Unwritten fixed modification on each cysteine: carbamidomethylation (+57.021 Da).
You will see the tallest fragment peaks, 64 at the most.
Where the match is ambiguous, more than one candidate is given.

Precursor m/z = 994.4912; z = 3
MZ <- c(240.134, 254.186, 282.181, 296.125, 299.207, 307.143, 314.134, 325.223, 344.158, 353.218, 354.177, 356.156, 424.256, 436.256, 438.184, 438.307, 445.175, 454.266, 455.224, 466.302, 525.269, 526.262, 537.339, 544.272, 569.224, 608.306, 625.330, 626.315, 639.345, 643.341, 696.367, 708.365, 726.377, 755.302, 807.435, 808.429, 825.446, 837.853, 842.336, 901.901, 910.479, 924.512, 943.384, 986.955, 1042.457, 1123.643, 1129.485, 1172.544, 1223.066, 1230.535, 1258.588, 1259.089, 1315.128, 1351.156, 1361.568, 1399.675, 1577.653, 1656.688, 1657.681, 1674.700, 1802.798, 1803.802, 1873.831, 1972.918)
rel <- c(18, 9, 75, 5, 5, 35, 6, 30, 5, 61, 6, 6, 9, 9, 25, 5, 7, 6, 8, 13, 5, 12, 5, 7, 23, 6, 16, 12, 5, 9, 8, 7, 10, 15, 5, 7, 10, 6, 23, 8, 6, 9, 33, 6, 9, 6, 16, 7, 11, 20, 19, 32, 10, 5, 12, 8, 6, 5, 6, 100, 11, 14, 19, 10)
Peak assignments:
mz,ion
307.143,y2
438.184,y3
569.224,y4
755.302,y5
842.336,y6
943.384,y7
1042.457,y8
1129.485,y9
1230.535,y10
1361.568,y11
1577.653,y13
1674.700,y14
837.853,y14^2
1802.798,y15
901.901,y15^2
1873.831,y16
986.955,y17^2
1172.544,y21^2
1223.066,y22^2
1258.588,y23^2
1315.128,y24^2
282.181,b3
353.218,b4
466.302,b5
537.339,b6
1656.688,y14-18
1657.681,y14-17
254.186,a3
325.223,a4
438.307,a5
240.134,int. APA
296.125,int. PSE-18
299.207,int. VAK
314.134,int. PSE
344.158,int. ATGN
445.175,int. PSEM
454.266,int. PAIAT
1259.089,y23^2 13C
1803.802,y15 13C
Peptide call: IAPAIATGNTVVAKPSEMTSVTSWMMCK
Estimated probability: 0.99
Mass error: -0.4 ppm; Intensity explained: 78%; Backbone bonds with an ion: 20 of 27; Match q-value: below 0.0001; Species: Dicentrarchus labrax; Stretches of unproven order: I1-P3, G8-V11, S16-E17, C27-K28

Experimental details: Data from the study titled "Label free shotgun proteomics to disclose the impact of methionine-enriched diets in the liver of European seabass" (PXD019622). Sample organism: Dicentrarchus labrax. Sample conditions: material: liver; time: 85 days of feeding. Digestion of the proteins employed trypsin. The instrument used was Q Exactive.